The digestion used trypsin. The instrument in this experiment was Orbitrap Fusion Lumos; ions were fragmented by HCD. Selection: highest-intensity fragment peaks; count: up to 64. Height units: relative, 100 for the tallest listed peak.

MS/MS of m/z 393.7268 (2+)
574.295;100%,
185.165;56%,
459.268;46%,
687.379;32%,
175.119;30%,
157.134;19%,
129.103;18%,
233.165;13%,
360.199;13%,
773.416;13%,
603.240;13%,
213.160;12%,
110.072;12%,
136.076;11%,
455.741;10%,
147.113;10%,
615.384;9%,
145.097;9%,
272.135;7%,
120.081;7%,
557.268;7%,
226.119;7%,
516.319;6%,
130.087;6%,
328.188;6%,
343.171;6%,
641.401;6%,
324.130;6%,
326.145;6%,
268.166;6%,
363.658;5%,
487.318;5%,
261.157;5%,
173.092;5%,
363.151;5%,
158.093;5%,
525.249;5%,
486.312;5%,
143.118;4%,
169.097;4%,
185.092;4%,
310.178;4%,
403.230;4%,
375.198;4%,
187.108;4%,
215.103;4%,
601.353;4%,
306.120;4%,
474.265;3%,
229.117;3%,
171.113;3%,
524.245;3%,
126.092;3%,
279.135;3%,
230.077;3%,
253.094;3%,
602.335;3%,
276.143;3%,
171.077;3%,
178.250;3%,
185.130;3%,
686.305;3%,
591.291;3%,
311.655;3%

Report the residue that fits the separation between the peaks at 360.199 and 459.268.
Observed difference: 99.069. Matching residue: valine (V). Residue mass: 99.068.

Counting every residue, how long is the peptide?
Peptide length = 7 residues.

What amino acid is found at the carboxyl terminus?
Arginine, symbol R.

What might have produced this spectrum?
VLDVANR
Assignment confidence: very strong

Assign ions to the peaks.
143.118 is int VA-28, 158.093 is y1-17, 171.113 is int VA, 175.119 is y1, 185.165 is a2, 187.108 is int DV-28, 213.160 is b2, 215.103 is int DV, 229.117 is int LD, 272.135 is y2-17, 279.135 is y5-17^2+, 310.178 is b3-18, 328.188 is b3, 343.171 is y3-17, 360.199 is y3, 459.268 is y4, 557.268 is y5-17, 574.295 is y5, 687.379 is y6

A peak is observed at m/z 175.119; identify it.
m/z 175.119 is identified as y1, representing the last residue (R), charge 1+.

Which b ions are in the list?
b2 and b3.

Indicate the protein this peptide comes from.
Carbon monoxide dehydrogenase (Moth_1972, Q2RH19), residues 133 to 139; it is shared, with other genes numbering 1.

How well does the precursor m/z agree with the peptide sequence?
The calculated m/z comes out at 393.7271, for an error of -0.6 ppm.